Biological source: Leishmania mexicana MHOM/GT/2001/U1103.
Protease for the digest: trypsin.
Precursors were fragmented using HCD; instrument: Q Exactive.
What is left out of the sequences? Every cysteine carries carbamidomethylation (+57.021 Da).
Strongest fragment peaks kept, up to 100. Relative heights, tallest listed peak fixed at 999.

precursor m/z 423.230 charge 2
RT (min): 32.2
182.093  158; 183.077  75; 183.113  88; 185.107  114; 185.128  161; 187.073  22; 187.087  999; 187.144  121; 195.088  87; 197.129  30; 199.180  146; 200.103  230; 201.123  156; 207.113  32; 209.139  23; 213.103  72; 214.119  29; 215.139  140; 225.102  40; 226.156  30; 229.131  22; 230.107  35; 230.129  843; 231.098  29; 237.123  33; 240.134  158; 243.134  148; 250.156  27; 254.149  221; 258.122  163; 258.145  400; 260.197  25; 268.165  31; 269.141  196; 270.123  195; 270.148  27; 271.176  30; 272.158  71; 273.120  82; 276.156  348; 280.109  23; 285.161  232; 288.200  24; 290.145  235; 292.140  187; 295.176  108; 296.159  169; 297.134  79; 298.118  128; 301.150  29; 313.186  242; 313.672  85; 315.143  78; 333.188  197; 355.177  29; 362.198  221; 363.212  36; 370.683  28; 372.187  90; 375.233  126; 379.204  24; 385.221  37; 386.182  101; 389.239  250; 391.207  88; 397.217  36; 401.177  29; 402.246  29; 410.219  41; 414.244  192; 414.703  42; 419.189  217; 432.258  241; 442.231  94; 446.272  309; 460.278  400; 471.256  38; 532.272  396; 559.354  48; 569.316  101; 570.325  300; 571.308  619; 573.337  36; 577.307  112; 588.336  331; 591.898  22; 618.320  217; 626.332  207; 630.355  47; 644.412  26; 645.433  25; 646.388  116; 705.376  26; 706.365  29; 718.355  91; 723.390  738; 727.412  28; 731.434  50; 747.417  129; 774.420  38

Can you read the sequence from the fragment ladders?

Precursor neutral mass is 844.445 Da (m/z 423.230, charge state 2+).

y series from the C-terminal end, starting value H2O + H+ (19.018):
y2 276.156: +257.138 = possibly E + K, or R + T
y3 389.239: +113.083 = L/I
y4 460.278: +71.039 = A
y5 588.336: +128.058 = Q
y6 774.420: +186.084 = W
Last y -> MH+ (whole peptide): 71.03 = A

With a proton (1.007) as the starting point, the b ladder from the N-terminus reads:
b2 258.122: +257.115 = possibly A + W, or E + Q
b3 386.182: +128.060 = Q

What the steps support is AWQAL{257.138}; they leave the rest open. Read L as L or I.

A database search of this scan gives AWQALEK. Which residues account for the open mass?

257.138: EK, 257.138 by calculation
Total: 844.444 Da calculated, 844.445 Da from the precursor.

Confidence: confident, 99%
Ions assigned: {"a2": 230.129, "y5-NH3": 571.308, "y2-H2O": 258.145, "y4": 460.278, "y2": 276.156, "y5": 588.336, "y5-H2O": 570.325, "y3": 389.239, "internal-QAL": 313.186, "b2": 258.122, "b3": 386.182, "internal-QALE": 442.231, "y6": 774.420}